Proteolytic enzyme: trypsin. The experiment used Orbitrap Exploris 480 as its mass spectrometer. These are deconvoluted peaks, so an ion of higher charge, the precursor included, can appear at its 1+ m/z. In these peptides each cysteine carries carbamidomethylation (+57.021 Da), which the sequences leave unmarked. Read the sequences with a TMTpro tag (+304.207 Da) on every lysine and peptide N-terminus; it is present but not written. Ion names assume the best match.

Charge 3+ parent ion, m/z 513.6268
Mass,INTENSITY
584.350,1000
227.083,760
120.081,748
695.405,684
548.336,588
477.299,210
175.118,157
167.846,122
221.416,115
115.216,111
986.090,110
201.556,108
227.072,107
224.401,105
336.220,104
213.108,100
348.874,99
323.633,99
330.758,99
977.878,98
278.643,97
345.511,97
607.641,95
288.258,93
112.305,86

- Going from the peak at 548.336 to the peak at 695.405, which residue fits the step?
  Gap 147.069: phenylalanine (F), residue mass 147.068.

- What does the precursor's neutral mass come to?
  The value is 1537.859 Da, the product of (m/z − 1.00728) and 3.

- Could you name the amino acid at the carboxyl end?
  R, arginine.

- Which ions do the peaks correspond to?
  y1 +R = 175.118 | y5 = 584.350 | b2 +TA = 477.299 | b3 +A = 548.336 | b4 +F = 695.405 | immonium F = 120.081

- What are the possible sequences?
  TAAFM(+15.99)LPAIQR (98%)

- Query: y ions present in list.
  y1 and y5.

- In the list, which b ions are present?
  b2, b3 and b4.